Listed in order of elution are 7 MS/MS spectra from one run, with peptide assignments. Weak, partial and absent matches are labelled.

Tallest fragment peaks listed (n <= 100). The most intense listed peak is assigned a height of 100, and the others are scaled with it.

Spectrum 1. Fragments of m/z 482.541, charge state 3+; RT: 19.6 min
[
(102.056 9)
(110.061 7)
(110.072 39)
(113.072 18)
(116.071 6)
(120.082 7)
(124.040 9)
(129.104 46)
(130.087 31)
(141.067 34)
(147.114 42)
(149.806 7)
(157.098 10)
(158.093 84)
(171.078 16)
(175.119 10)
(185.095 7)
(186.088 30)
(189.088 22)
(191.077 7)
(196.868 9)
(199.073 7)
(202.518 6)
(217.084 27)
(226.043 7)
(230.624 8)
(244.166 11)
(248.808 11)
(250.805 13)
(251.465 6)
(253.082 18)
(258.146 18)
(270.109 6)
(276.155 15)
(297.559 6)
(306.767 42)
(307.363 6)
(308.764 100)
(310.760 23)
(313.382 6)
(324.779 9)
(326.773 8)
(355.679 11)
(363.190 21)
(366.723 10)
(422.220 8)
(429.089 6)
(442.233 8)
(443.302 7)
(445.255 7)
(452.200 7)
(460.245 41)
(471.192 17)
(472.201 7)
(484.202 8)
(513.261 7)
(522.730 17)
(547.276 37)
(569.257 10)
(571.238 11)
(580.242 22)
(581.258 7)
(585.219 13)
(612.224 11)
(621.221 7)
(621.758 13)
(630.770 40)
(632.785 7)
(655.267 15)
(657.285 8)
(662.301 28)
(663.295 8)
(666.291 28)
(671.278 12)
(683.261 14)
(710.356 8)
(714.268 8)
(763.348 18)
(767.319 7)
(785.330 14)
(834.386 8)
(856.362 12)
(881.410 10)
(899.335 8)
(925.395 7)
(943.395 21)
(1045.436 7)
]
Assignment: unknown
Precursor neutral mass: 1444.601 Da

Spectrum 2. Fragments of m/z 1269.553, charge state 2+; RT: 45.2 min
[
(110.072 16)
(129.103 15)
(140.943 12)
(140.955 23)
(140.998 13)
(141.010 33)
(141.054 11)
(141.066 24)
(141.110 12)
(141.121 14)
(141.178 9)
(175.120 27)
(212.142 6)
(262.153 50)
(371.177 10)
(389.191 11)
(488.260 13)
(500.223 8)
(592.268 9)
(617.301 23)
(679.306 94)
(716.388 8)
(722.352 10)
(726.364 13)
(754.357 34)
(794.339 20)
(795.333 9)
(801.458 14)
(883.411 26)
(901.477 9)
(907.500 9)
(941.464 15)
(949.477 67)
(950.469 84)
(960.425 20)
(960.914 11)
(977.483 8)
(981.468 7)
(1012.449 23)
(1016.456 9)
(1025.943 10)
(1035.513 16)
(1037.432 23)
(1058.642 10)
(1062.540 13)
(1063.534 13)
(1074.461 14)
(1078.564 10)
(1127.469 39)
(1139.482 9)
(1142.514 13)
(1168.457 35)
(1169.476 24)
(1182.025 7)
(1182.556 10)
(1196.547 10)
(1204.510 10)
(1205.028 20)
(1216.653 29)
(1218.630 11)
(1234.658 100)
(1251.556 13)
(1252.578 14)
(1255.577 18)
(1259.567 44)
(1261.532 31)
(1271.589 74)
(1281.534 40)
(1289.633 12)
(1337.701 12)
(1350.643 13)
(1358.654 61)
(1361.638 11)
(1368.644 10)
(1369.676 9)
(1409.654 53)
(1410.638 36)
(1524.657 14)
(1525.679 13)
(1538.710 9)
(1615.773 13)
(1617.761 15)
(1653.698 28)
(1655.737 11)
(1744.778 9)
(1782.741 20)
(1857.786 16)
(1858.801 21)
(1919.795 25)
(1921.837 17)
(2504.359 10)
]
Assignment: KMEVEHEEDKLMNEDSNSESR isolated at M+2 (confidence 99%)
Chemical formula: C100H162N30O43S2; Monoisotopic mass: 2535.0853 Da; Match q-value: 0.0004; Source protein: High-affinity glucose transporter 1 (HGT1, A0A1D8PCL1); Residues: 521-541; Precursor neutral mass: 2537.091 Da (M+2 peak)
Annotation: H immonium at 110.072; y(1) at 175.120; y(2) at 262.153; b(3)-H2O at 371.177; b(3) at 389.191; b(4) at 488.260; y(5) at 592.268; b(5) at 617.301; y(6) at 679.306; a(6) at 726.364; b(6) at 754.357; y(7) at 794.339; b(7) at 883.411; y(16)++ at 960.425; b(8) at 1012.449; y(9) at 1037.432; y(18)++ at 1074.461; b(9) at 1127.469; y(10) at 1168.457; y(20)++ at 1204.510; b(10) at 1255.577; precursor-H2O++ at 1259.567; y(11) at 1281.534; b(11)-H2O at 1350.643; b(11) at 1368.644; y(12) at 1409.654; y(13) at 1524.657; y(14) at 1653.698; y(15) at 1782.741; b(15) at 1857.786; b(15) isotope at 1858.801; y(16) at 1919.795

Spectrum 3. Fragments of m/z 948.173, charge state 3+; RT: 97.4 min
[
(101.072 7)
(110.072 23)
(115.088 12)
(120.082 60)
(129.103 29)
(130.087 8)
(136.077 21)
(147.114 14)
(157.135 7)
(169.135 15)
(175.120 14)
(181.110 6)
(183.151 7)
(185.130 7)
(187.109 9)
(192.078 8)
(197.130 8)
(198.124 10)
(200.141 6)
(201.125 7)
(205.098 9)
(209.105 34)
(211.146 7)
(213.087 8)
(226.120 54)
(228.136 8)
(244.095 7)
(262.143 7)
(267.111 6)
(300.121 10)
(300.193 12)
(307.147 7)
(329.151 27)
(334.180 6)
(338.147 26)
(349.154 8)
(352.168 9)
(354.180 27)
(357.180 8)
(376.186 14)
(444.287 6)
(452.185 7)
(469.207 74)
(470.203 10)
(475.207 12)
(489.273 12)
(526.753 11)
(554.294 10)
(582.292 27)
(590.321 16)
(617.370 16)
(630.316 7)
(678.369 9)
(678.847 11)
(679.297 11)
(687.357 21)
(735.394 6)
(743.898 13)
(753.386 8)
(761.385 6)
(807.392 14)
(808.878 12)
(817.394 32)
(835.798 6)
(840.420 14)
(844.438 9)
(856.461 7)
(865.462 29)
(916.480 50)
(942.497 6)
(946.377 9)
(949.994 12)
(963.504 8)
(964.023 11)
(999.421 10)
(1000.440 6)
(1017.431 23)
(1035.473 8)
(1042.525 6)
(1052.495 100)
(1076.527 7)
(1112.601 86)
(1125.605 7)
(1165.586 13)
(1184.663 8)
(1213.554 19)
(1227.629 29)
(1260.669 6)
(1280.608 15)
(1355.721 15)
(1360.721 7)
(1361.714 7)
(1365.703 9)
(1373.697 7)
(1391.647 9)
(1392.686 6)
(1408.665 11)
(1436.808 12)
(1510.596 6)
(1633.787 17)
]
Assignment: AHEHGFKPLELNIKDPVPSDIEISR isolated at M+1 (confidence 99%)
Chemical formula: C127H201N35O39; Monoisotopic mass: 2840.4821 Da; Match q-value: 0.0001; Source protein: Mis12p (MIS12, A0A1D8PRL4); Residues: 370-394; Precursor neutral mass: 2841.497 Da (M+1 peak)
Annotation: H immonium at 110.072; F immonium at 120.082; y(1) at 175.120; a(2) at 181.110; b(2) at 209.105; int(PSD) at 300.121; b(3) at 338.147; int(ELN) at 357.180; b(4) at 475.207; y(5) at 617.370; y(12)++ at 678.369; b(12)-NH3++ at 678.847; b(6) at 679.297; b(12)++ at 687.357; b(13)-NH3++ at 735.394; b(13)++ at 743.898; b(7) at 807.392; b(15)-H2O++ at 856.461; b(15)++ at 865.462; y(8) at 916.480; y(10) at 1112.601; y(11) at 1227.629; y(12) at 1355.721; b(12) at 1373.697

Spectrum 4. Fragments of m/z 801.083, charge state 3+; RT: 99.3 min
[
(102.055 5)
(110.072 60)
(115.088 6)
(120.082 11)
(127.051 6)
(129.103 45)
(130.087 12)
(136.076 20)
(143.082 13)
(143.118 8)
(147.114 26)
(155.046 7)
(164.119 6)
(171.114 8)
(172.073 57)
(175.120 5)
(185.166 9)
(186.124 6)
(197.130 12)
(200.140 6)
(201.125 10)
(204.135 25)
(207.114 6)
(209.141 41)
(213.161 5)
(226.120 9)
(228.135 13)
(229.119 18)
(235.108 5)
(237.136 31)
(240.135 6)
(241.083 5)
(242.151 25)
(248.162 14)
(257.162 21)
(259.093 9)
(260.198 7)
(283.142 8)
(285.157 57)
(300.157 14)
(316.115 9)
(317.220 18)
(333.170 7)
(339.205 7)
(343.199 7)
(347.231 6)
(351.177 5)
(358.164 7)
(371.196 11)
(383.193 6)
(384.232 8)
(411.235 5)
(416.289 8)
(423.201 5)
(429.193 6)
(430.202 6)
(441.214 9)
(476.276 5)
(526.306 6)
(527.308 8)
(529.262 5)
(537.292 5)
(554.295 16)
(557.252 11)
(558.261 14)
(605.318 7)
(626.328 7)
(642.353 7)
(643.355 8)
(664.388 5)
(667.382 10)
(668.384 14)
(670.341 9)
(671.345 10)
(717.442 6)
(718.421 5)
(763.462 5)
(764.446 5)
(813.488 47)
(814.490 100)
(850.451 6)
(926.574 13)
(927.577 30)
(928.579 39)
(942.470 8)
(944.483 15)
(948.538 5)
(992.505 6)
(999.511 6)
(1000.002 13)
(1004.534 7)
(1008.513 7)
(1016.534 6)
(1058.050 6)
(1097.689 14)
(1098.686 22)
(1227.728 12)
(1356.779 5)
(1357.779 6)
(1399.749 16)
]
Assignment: GNIVQGMGDKPQGINTAIEEVTK isolated at M+2 (confidence 99%)
Chemical formula: C101H171N29O36S; Monoisotopic mass: 2398.2162 Da; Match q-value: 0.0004; Source protein: Alanine--tRNA ligase (ALA1, Q5A8K2); Residues: 941-963; Precursor neutral mass: 2400.227 Da (M+2 peak)
Annotation: E immonium at 102.055; y(1)-H2O at 129.103; y(1)-NH3 at 130.087; y(1) at 147.114; b(2)-NH3 at 155.046; b(2) at 172.073; y(2) at 248.162; a(3) at 257.162; int(PQG) at 283.142; b(3) at 285.157; y(3) at 347.231; int(EEV) at 358.164; int(KPQG) at 411.235; y(4) at 476.276; y(5) at 605.318; y(16)++ at 850.451; y(18)++ at 944.483; y(19)-H2O++ at 999.511; y(19)-NH3++ at 1000.002; y(9) at 1004.534; y(19)++ at 1008.513; y(20)++ at 1058.050; y(13) at 1399.749

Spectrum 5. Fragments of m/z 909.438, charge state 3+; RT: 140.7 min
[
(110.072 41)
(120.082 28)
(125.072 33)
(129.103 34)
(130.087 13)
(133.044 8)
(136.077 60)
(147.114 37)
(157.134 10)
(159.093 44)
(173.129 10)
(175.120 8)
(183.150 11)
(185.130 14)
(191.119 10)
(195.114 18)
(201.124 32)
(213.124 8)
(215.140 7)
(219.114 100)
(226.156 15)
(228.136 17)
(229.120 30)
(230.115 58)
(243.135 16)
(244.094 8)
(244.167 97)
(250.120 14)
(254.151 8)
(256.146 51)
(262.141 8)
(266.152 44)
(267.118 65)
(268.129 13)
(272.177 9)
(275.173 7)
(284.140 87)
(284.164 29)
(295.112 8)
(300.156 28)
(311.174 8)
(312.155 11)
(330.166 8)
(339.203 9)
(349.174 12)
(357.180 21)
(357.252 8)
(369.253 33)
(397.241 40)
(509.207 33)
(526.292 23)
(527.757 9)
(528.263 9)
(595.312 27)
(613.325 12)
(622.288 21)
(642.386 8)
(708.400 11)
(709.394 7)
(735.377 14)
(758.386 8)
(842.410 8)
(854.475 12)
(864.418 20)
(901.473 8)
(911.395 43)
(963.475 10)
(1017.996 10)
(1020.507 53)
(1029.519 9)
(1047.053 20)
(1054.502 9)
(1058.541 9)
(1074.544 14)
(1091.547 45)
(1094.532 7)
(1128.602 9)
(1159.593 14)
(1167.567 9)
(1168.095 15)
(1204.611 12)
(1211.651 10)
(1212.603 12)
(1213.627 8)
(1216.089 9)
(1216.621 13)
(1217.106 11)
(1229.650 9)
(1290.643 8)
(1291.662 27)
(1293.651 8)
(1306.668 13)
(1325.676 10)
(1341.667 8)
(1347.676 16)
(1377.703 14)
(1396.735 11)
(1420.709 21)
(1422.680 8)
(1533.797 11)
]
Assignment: YMPWIIDEYHAFTNTNSPTSIPK isolated at M+1 (confidence 99%)
Chemical formula: C126H181N29O37S; Monoisotopic mass: 2724.2894 Da; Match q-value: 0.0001; Source protein: Cso99p (CSO99, A0A1D8PML8); Residues: 180-202; Precursor neutral mass: 2725.292 Da (M+1 peak)
Annotation: H immonium at 110.072; F immonium at 120.082; y(1)-H2O at 129.103; y(1)-NH3 at 130.087; Y immonium at 136.077; y(1) at 147.114; W immonium at 159.093; y(2)-H2O at 226.156; y(2) at 244.167; a(2) at 267.118; b(2) at 295.112; y(3) at 357.252; int(MPWI) at 528.263; y(6) at 642.386; y(18)++ at 1017.996; y(10) at 1058.541; y(19)++ at 1074.544; y(11) at 1159.593; y(20)++ at 1167.567; y(21)++ at 1216.089; y(12) at 1306.668; y(13) at 1377.703

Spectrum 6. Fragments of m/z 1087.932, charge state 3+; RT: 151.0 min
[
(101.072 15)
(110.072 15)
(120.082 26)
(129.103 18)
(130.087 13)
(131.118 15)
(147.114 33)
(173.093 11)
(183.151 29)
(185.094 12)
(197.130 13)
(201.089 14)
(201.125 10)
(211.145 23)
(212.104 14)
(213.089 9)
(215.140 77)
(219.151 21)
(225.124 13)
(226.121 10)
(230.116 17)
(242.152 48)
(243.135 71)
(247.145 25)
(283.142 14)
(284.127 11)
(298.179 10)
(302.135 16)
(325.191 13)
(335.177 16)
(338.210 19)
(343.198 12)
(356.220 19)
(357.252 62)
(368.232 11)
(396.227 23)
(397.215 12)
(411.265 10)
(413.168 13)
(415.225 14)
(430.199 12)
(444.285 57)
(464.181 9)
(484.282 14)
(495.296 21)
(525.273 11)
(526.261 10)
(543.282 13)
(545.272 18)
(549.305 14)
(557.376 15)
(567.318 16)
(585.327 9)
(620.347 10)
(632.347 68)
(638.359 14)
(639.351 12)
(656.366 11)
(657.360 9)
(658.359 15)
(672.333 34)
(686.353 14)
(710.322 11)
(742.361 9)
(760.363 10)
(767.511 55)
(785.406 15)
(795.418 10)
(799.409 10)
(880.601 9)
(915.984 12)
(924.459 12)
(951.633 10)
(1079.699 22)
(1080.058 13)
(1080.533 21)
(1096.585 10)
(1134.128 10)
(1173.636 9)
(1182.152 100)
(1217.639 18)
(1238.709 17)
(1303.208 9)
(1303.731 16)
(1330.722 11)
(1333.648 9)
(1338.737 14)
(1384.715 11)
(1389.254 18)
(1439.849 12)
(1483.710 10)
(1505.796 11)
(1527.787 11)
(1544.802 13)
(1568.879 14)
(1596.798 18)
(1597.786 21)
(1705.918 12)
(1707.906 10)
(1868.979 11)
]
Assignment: EILQTAELPGAGLVYHEC(+57.02)TVGAALPIISPLK isolated at M+1 (confidence 99%)
Chemical formula: C148H242N36O44S; Monoisotopic mass: 3259.7526 Da; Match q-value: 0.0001; Source protein: Homoserine dehydrogenase (HOM6, Q5AIA2); Residues: 125-155; Precursor neutral mass: 3260.774 Da (M+1 peak)
Annotation: Q immonium at 101.072; H immonium at 110.072; y(1)-H2O at 129.103; y(1)-NH3 at 130.087; y(1) at 147.114; int(TA) at 173.093; int(LP-CO) at 183.151; int(SP) at 185.094; int(AE) at 201.089; int(TV) at 201.125; int(LP) at 211.145; int(QT-H2O) at 212.104; a(2) at 215.140; b(2)-H2O at 225.124; int(PGA) at 226.121; int(QT) at 230.116; int(LQ) at 242.152; b(2) at 243.135; int(PGAG) at 283.142; int(TAE-H2O) at 284.127; int(ISP) at 298.179; int(TAE) at 302.135; int(LQT-H2O) at 325.191; b(3)-H2O at 338.210; int(LQT) at 343.198; b(3) at 356.220; y(3) at 357.252; int(PGAGL) at 396.227; int(ELPG) at 397.215; int(PIIS) at 411.265; int(TAEL) at 415.225; int(QTAE) at 430.199; y(4) at 444.285; b(4) at 484.282; int(PGAGLV) at 495.296; y(5) at 557.376; b(5)-H2O at 567.318; b(5) at 585.327; b(6)-H2O at 638.359; b(6)-NH3 at 639.351; b(6) at 656.366; y(7) at 767.511; b(7) at 785.406; y(8) at 880.601; y(9) at 951.633; y(11) at 1079.699; y(21)-NH3++ at 1096.585; y(23)-NH3++ at 1173.636; y(23)++ at 1182.152; y(24)++ at 1238.709; y(25)++ at 1303.208; y(26)++ at 1338.737; y(27)++ at 1389.254; y(14) at 1439.849; y(15) at 1568.879; y(16) at 1705.918; y(17) at 1868.979

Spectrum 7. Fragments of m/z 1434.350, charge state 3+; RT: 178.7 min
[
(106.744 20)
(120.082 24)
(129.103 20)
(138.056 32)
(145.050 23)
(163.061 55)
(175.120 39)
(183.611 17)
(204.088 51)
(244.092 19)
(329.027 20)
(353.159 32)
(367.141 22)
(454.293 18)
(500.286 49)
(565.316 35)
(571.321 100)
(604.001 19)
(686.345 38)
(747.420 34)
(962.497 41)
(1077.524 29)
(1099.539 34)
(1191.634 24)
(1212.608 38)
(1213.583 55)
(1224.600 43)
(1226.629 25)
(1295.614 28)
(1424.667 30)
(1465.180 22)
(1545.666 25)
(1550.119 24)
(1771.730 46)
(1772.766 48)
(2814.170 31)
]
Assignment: TNHLVTVENGFPGFGVGSEIC(+57.02)AQIMESEAFDYLDAPVER isolated at M+2 (confidence 80%); or TNHLVTVEN(+0.98)GFPGFGVGSEIC(+57.02)AQIMESEAFDYLDAPVER isolated at M+1 (confidence 10%)
Source protein: Pyruvate dehydrogenase E1 component subunit beta (PDB1, Q5A5V6); Residues: 306-344; Precursor neutral mass: 4300.028 Da (M+2 peak)
Annotation for the first candidate: F immonium at 120.082; y(1) at 175.120; int(EN) at 244.092; b(3) at 353.159; y(4) at 500.286; b(5) at 565.316; y(5) at 571.321; y(6) at 686.345; b(7)-H2O at 747.420; y(8) at 962.497; y(9) at 1077.524; b(21)-H2O++ at 1099.539; b(11) at 1212.608; y(10) at 1224.600; y(11) at 1295.614; y(12) at 1424.667

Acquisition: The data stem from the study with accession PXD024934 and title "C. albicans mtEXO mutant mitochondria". Origin (species): Candida albicans. The study examines how loss of the main mitochondrial RNA-degrading complex (mtEXO) changes the mitochondrial proteome of Candida albicans. Proteins from mitochondria isolated from mutant and control strains were compared by LC-MS/MS. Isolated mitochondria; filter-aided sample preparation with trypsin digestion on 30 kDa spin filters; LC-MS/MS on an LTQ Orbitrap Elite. The sample: material: isolated mitochondria; extract: FASP trypsin digest. Digestion was done with trypsin. The fragmentation method was HCD, and the measurements were made on LTQ Orbitrap Elite.